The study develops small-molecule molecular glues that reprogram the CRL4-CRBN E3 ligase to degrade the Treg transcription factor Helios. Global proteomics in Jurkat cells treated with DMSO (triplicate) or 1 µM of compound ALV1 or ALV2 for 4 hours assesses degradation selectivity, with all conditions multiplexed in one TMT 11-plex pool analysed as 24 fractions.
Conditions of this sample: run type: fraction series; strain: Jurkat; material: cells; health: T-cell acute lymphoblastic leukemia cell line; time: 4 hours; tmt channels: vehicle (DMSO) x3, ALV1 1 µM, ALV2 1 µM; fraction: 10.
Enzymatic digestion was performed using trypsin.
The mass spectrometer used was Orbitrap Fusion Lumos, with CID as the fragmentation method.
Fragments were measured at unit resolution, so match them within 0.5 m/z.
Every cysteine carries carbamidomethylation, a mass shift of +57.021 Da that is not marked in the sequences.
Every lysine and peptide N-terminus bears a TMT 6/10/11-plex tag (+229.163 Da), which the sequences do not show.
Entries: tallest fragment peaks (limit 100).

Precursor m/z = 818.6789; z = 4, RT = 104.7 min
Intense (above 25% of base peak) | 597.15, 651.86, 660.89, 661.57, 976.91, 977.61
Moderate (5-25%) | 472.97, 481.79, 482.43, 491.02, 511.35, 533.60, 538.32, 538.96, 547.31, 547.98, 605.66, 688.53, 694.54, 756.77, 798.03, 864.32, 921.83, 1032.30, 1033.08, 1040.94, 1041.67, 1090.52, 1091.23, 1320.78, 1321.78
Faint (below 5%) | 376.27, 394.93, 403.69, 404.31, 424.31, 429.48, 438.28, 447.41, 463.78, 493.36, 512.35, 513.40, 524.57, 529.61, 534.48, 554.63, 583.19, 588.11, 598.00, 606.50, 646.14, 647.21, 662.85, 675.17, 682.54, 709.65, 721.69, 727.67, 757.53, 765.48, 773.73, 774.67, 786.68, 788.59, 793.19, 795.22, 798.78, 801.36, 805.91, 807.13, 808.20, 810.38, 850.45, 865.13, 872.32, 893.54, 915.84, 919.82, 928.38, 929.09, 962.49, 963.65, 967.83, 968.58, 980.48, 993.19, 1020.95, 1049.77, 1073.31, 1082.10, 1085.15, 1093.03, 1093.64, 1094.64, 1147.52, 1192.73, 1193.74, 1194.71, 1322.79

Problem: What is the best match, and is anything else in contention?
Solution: GHSPPTSSLVQPQSQYQLSQMTFHK, probability 99%

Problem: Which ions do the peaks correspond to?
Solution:
976.91 y14^2
1040.94 y15^2
424.31 b2
511.35 b3
1093.64 b9
547.31 b9^2
1192.73 b10
597.15 b10^2
1320.78 b11
660.89 b11^2
773.73 b13^2
481.79 b8-H2O^2
538.32 b9-H2O^2
1090.52 y16^2 or y7-NH3
512.35 b3+i
1321.78 b11+i